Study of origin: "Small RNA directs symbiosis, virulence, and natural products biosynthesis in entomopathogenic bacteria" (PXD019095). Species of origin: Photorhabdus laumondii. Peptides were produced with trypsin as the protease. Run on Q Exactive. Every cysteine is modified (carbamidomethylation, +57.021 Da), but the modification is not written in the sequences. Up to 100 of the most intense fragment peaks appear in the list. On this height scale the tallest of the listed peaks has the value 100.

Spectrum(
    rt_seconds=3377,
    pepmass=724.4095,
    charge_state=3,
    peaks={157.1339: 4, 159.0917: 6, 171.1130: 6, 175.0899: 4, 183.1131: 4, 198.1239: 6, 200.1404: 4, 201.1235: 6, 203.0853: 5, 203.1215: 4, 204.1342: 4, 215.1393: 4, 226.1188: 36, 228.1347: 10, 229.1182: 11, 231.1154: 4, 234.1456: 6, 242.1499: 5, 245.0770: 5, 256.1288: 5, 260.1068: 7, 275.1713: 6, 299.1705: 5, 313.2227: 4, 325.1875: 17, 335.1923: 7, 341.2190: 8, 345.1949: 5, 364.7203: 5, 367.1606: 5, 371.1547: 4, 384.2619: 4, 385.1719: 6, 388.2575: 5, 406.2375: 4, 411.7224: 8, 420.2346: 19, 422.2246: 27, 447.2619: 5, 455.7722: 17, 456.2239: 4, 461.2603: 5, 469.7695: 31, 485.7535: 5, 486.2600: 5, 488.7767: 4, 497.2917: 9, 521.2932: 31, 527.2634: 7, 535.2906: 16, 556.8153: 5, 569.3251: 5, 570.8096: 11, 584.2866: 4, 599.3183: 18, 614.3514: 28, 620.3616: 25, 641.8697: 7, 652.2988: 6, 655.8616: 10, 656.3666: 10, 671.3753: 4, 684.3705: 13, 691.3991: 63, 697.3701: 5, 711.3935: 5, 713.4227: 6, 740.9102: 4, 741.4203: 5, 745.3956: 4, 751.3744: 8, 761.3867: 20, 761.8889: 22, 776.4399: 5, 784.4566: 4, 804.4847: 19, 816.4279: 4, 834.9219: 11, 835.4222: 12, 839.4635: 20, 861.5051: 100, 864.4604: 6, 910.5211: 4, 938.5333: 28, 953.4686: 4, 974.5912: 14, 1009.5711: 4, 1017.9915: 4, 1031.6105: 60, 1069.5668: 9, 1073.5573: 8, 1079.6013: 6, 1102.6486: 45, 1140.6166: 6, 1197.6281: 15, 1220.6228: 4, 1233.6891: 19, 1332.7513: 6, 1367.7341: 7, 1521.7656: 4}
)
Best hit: KKDELPQVMAGLGIAVVSTSK (high, 99%)
Elemental formula: C95H167N25O30S | Matched intensity: 74% | Backbone bonds with an ion: 14 of 20 | Protein: Small ribosomal subunit protein uS8 (rpsH, Q7MYG5) | Neutral mass: 2170.207 Da
Ion assignments:
ion	m/z
y2	234.1456
y3	335.1923
y4	422.2246
y5	521.2932
y6	620.3616
y7	691.3991
y8	804.4847
y9	861.5051
y10	974.5912
y11	1031.6105
y12	1102.6486
y13	1233.6891
y14	1332.7513
b5	614.3514
b7	839.4635
b7++	420.2346
b8	938.5333
b8++	469.7695
b9	1069.5668
b9++	535.2906
b10	1140.6166
b10++	570.8096
b11	1197.6281
b11++	599.3183
b12++	655.8616
b13	1367.7341
b13++	684.3705
b14++	740.9102
b15++	776.4399
y3-H2O++	159.0917
b5-NH3++	299.1705
b7-NH3++	411.7224
b8-NH3++	461.2603
int GL	171.1130
int MA-CO	175.0899
int PQ-CO	198.1239
int QV-CO	200.1404
int MA	203.0853
int VM-CO	203.1215
int PQ	226.1188
int QV	228.1347
int VM	231.1154
int AGL	242.1499
int DE	245.0770
int MAG	260.1068
int PQV	325.1875
int GLGI	341.2190
int PQVM	456.2239
int KDEL	486.2600
int PQVMA	527.2634
int PQVMAG	584.2866
b12++ isotope	656.3666
b14++ isotope	741.4203